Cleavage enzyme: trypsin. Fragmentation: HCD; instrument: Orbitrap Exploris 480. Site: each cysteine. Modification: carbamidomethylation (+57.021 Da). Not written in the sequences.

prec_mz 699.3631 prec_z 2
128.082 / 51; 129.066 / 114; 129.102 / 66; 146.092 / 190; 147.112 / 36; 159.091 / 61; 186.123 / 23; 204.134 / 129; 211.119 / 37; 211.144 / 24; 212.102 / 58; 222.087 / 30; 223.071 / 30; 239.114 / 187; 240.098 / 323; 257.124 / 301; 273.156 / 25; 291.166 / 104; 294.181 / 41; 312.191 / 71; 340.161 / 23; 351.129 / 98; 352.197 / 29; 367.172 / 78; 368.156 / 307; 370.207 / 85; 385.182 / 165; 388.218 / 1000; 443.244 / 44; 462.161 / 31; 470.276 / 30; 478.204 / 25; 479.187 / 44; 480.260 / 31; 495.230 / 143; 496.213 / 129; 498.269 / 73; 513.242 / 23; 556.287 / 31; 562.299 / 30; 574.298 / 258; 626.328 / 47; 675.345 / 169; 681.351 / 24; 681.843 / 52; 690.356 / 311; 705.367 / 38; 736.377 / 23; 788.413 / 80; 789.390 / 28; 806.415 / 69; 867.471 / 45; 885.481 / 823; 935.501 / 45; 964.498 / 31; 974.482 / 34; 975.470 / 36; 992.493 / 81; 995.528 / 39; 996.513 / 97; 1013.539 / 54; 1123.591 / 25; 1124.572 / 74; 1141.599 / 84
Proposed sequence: QQQQPLTWPSGK (high)
Chemical formula: C62H96N18O19 | Calculated monoisotopic mass: 1396.7099 Da | Precursor mass error: +1.2 ppm | Share of listed intensity explained: 83% | Bond coverage: 9 of 11 | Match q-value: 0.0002 | Protein: 11S globulin (BnaC08g43570D, A0A078FAN5) | Species: Brassica napus | Precursor neutral mass: 1396.712 Da | Order taken from the database: P5-L6
Matched peaks: y1 (147.112), y2 (204.134), y3 (291.166), y4 (388.218), y5 (574.298), y6 (675.345), y8 (885.481), y8^2 (443.244), y9 (1013.539), y10 (1141.599), b2 (257.124), b3 (385.182), b4 (513.242), y1-H2O (129.102), y2-H2O (186.123), y3-H2O (273.156), y4-H2O (370.207), y5-H2O (556.287), y8-H2O (867.471), y9-H2O (995.528), y9-NH3 (996.513), y9-H2O^2 (498.269), y10-H2O (1123.591), y10-NH3 (1124.572), y10-H2O^2 (562.299), y11-H2O^2 (626.328), b2-H2O (239.114), b2-NH3 (240.098), b3-H2O (367.172), b3-NH3 (368.156), b4-H2O (495.230), b4-NH3 (496.213), b6-H2O (705.367), b7-H2O (806.415), b8-H2O (992.493), parent-H2O^2 (690.356), internal PL (211.144), internal PLT-H2O (294.181), internal PLT (312.191), Imm-W (159.091)